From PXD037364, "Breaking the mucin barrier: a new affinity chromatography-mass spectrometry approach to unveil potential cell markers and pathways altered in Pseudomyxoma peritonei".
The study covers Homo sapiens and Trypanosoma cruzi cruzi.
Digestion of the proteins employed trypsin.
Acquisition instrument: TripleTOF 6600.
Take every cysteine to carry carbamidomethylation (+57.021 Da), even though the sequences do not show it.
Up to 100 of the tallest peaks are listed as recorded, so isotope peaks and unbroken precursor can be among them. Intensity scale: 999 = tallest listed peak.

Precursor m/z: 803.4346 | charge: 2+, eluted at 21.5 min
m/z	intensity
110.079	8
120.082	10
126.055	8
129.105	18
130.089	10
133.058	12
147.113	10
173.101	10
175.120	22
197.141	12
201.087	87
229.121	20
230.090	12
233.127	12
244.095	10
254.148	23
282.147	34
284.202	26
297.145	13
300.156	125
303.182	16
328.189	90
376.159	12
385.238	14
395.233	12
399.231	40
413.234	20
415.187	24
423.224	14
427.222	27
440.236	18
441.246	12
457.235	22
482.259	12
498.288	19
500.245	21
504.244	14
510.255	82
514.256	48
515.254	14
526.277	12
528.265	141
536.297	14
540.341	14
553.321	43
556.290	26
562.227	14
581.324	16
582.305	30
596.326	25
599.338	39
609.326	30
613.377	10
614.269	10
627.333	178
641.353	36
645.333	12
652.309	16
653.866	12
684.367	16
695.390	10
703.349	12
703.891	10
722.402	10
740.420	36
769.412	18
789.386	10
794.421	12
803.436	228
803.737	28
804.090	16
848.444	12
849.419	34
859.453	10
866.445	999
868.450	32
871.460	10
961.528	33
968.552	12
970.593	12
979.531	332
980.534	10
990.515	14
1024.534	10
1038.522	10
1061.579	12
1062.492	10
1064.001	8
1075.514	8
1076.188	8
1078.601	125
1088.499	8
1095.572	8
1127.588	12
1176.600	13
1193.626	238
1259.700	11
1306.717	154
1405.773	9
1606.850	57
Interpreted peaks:
  175.120 y1
  201.087 b2
  229.121 internal LD
  282.147 b3-H2O
  300.156 b3
  303.182 y2
  328.189 internal VLD
  395.233 b4-H2O
  413.234 b4
  427.222 internal IPTD
  440.236 y3
  510.255 b5-H2O
  528.265 b5
  536.297 y4-NH3
  553.321 y4
  599.338 a6
  609.326 b6-H2O
  627.333 b6
  653.866 y11++
  722.402 b7-H2O
  740.420 b7
  794.421 prec-H2O++
  803.436 prec++
  848.444 y7-H2O
  849.419 y7-NH3
  866.445 y7
  961.528 y8-H2O
  979.531 y8
  980.534 y8 isotope
  1061.579 y9-NH3
  1078.601 y9
  1176.600 y10-NH3
  1193.626 y10
  1306.717 y11
  1405.773 y12
Proposed peptide: EAVLDVIPTDIHQR, secure, 99%
Mods: none
Mass error: +1.5 ppm
Protein: Fructose-1,6-bisphosphatase 1 (FBP1, P09467)
Protein's organism: Homo sapiens
Residues whose order the peaks leave open: E1-A2, P8-D10